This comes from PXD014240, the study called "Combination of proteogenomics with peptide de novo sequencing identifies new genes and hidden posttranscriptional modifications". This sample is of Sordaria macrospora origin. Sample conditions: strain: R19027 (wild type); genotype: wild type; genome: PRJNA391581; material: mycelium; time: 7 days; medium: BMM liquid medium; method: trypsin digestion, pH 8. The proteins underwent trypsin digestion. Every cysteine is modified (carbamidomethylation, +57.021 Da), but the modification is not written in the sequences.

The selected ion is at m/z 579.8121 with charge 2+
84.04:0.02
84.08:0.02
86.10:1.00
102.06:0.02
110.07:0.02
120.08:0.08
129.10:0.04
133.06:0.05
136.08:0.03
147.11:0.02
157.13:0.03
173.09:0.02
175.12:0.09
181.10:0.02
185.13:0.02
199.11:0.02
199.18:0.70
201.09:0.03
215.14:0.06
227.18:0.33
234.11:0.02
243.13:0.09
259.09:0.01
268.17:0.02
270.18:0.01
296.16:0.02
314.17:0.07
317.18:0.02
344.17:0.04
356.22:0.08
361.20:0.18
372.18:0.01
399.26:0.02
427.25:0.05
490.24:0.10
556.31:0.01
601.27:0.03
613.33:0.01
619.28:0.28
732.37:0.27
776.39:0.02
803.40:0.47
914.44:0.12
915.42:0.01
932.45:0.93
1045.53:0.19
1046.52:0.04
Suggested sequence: ILEAIEEWR
Confidence in the match: secure
Calculated monoisotopic mass: 1157.6081 Da
Precursor error: +1.4 ppm
Explained intensity: 92%
Measured neutral mass: 1157.610 Da
Order taken from the database: none
Peak labels:
84.04:0.02 [Imm-E-H2O]
84.08:0.02 [unknown]
86.10:1.00 [Imm-L/I]
102.06:0.02 [Imm-E]
110.07:0.02 [unknown]
120.08:0.08 [unknown]
129.10:0.04 [unknown]
133.06:0.05 [unknown]
136.08:0.03 [unknown]
147.11:0.02 [unknown]
157.13:0.03 [int. AI-CO]
173.09:0.02 [int. EA-CO]
175.12:0.09 [y1+]
181.10:0.02 [unknown]
185.13:0.02 [int. AI]
199.11:0.02 [unknown]
199.18:0.70 [a2+]
201.09:0.03 [int. EA]
215.14:0.06 [int. LE-CO]
227.18:0.33 [b2+]
234.11:0.02 [unknown]
243.13:0.09 [int. LE]
259.09:0.01 [int. EE]
268.17:0.02 [unknown]
270.18:0.01 [unknown]
296.16:0.02 [int. LEA-H2O]
314.17:0.07 [int. LEA]
317.18:0.02 [unknown]
344.17:0.04 [y2-NH3+]
356.22:0.08 [b3+]
361.20:0.18 [y2+]
372.18:0.01 [int. IEE]
399.26:0.02 [a4+]
427.25:0.05 [b4+]
490.24:0.10 [y3+]
556.31:0.01 [unknown]
601.27:0.03 [y4-H2O+]
613.33:0.01 [unknown]
619.28:0.28 [y4+]
732.37:0.27 [y5+]
776.39:0.02 [unknown]
803.40:0.47 [y6+]
914.44:0.12 [y7-H2O+]
915.42:0.01 [y7-NH3+]
932.45:0.93 [y7+]
1045.53:0.19 [y8+]
1046.52:0.04 [unknown]